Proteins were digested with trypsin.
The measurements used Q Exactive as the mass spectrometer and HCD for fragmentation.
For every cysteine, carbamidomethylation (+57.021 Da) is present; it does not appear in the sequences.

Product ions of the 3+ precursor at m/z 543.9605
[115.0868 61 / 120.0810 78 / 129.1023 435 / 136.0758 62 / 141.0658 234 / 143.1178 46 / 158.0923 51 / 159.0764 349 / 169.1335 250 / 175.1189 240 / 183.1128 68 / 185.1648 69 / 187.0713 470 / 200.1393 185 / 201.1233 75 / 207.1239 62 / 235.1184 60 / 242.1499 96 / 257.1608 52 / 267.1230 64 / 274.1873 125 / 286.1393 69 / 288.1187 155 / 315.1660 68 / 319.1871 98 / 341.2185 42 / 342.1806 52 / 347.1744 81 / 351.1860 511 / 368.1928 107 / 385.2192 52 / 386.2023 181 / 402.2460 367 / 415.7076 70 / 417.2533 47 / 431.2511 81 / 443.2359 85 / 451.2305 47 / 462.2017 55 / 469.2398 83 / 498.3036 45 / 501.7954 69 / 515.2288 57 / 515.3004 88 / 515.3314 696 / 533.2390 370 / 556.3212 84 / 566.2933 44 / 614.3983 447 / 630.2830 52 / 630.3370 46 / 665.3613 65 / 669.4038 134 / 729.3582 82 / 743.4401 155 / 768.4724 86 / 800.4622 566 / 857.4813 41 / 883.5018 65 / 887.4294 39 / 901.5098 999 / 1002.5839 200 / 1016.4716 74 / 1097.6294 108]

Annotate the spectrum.
  175.1189 y1 +R
  274.1873 y2 +V
  402.2460 y3 +Q
  515.3314 y4 +L
  614.3983 y5 +V
  743.4401 y6 +E
  800.4622 y7 +G
  901.5098 y8 +T
  1097.6294 y10 +PV
  187.0713 b2 +AD
  386.2023 b4 +AK
  533.2390 b5 +M(ox)
  267.1230 b5++
  729.3582 b7 +PV
  415.7076 b8++ +T
  887.4294 b9 +G
  1016.4716 b10 +E
  158.0923 y1-NH3
  257.1608 y2-NH3
  385.2192 y3-NH3
  498.3036 y4-NH3
  883.5018 y8-H2O
  368.1928 b4-H2O
  469.2398 b5-CH4SO
  515.2288 b5-H2O
  566.2933 b6-CH4SO
  665.3613 b7-CH4SO
  159.0764 a2
  183.1128 VT-H2O internal
  200.1393 AK internal
  201.1233 VT internal
  242.1499 LQ internal
  286.1393 GEV internal
  288.1187 TGE internal
  315.1660 DAK internal
  341.2185 VLQ internal
  347.1744 AKM(ox) internal
  462.2017 DAKM(ox) internal

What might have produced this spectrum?
ADAKM(ox)PVTGEVLQVR (high, 99%)

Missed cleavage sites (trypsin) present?
1 (after K4).

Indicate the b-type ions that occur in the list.
b2, b4, b5, b7, b8, b9 and b10.

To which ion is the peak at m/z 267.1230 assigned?
mz=267.1230; ion=b5++; description=the first 5 residues (ADAKM), charge 2+

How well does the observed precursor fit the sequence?
The error is +2.5 ppm relative to the theoretical m/z of 543.9591.